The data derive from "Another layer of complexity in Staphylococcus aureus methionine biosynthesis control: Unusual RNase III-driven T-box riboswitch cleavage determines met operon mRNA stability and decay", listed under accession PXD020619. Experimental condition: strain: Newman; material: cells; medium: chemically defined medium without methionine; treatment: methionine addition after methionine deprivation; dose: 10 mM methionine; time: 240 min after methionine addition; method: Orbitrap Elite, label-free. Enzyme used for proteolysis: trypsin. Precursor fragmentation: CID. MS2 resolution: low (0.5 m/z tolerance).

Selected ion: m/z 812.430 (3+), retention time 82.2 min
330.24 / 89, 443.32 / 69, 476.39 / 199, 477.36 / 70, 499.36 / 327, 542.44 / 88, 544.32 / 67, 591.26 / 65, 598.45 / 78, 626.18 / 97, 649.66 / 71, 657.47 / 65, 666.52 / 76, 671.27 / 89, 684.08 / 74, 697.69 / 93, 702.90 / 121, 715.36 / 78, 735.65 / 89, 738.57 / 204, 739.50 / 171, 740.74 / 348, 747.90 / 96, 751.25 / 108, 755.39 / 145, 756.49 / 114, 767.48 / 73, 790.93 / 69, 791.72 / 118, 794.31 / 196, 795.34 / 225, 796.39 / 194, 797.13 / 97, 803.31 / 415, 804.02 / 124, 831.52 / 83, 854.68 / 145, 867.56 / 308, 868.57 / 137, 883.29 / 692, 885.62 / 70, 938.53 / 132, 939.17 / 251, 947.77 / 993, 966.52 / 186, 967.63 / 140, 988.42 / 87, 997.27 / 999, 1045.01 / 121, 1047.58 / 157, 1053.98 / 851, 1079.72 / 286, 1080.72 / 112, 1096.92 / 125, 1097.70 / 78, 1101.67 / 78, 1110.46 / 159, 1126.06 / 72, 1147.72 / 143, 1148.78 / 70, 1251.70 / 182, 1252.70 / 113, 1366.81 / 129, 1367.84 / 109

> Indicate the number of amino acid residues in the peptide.
Number of residues: 22.

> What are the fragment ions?
b3 330.24; b4 443.32; b5 542.44; y11++ or y17-H2O+++ 626.18; b12++ 657.47; b6 671.27; y19+++ 702.90; y13++ or y20+++ 740.74; b14++ 803.31; y8 831.52; y15++ 854.68; y16++ 883.29; b9-NH3 or y17-H2O++ 938.53; y17++ 947.77; y18++ 997.27; y19++ 1053.98; y20++ 1110.46

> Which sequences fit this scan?
TDILVEGVQDDKYKDVNGLVSK (confident)

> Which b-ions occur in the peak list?
b3, b4, b5, b6, b12 and b14.

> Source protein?
Phage exonuclease (NWMN_1922, A0A0H3K9M8), residues 261 to 282.

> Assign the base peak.
mz=997.27; ion=y18++; description=the last 18 residues (VEGVQDDKYKDVNGLVSK), charge 2+